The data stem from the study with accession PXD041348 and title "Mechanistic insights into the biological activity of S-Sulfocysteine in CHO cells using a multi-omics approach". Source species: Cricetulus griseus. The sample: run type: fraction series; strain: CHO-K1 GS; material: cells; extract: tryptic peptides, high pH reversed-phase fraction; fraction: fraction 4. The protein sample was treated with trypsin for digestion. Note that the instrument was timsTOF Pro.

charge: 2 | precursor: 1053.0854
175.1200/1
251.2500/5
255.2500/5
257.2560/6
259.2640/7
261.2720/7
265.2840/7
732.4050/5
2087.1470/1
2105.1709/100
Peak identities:
y1	175.1200
y6	732.4050
precursor	2105.1709
Candidates, best first: {"[TMTpro]-NQIVSLLWDPVTPYR": 0.60}
Observed mass: 2104.156 Da